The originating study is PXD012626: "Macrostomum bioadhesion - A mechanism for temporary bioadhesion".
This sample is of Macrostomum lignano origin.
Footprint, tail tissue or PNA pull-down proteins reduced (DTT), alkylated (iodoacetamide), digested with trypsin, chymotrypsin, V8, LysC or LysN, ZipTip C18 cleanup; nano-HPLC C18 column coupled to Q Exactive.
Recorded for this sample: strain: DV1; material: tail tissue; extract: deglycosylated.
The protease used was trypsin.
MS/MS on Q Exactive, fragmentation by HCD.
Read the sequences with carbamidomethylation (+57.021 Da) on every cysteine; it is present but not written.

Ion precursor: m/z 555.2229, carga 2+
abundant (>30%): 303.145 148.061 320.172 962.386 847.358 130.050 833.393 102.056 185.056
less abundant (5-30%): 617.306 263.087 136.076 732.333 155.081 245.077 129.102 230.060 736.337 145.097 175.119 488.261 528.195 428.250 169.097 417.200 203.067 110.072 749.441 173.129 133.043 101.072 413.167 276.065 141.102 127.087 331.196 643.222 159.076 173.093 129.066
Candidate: YRPAEDDDE, very high
Chemical formula: C45H64N12O21
Precursor mass error: +0.3 ppm
Bond coverage: 6 of 8
Species: Macrostomum lignano
Measured neutral mass: 1108.431 Da
Matched peaks:
102.056,imm E
130.050,y(1)-H2O+
136.076,imm Y
141.102,internal PA-CO
148.061,y(1)+
169.097,internal PA
245.077,y(2)-H2O+
263.087,y(2)+
303.145,b(2)-NH3+
320.172,b(2)+
413.167,internal PAED
488.261,b(4)+
528.195,internal PAEDD
617.306,b(5)+
643.222,internal PAEDDD
732.333,b(6)+
847.358,b(7)+
962.386,b(8)+